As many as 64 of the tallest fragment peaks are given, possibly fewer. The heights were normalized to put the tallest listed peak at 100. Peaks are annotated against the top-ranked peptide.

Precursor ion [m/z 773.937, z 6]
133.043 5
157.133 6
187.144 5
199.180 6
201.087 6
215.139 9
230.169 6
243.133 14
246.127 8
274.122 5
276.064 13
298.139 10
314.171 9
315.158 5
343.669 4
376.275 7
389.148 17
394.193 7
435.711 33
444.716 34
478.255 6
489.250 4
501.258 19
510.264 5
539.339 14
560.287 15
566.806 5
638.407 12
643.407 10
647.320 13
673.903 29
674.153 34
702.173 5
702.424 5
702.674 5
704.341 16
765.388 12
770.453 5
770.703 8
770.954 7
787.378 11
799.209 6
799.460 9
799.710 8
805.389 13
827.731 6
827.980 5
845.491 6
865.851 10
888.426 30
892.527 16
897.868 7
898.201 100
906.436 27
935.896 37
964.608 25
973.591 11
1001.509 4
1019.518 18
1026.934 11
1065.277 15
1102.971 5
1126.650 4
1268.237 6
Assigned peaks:
376.275	y1
539.339	y2
638.407	y3
964.608	y12(2+)
643.407	y12(3+)
865.851	y18(3+)
898.201	y19(3+)
935.896	y20(3+)
973.591	y21(3+)
1026.934	y22(3+)
1065.277	y23(3+)
1102.971	y24(3+)
1126.650	y25(3+)
489.250	b3
560.287	b4
647.320	b5
704.341	b6
805.389	b7
906.436	b8
1019.518	b9
787.378	b7-H2O
888.426	b8-H2O
1001.509	b9-H2O
187.144	TL-CO internal
201.087	EA internal
215.139	TL internal
243.133	LE internal
246.127	C(+57.02)I-CO internal
274.122	C(+57.02)I internal
276.064	DC(+57.02) internal
314.171	LEA internal
389.148	LDC(+57.02) internal
133.043	imm(C(cam))
230.169	cleaved tag
Match: (+229.16)-DGSASGTTLLEALDC(+57.02)ILPPTRPTDK(+229.16)PLRLPLQDVYK(+229.16)
Confidence: almost certain
Mods: a TMT 6/10/11-plex tag on the N-terminus, carbamidomethylation on C15, a TMT 6/10/11-plex tag on K25 and a TMT 6/10/11-plex tag on K36 | Calculated monoisotopic mass: 4637.5711 Da | Explained intensity: 61% | Neutral mass: 4637.578 Da

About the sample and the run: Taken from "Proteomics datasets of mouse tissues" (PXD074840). Source species: Mus musculus. Experimental condition: strain: C57BL/6N; sex: male and female mixed in TMT set. Proteins were subjected to digestion with trypsin. Tandem mass spectra were obtained on Orbitrap Exploris 240 by means of HCD fragmentation.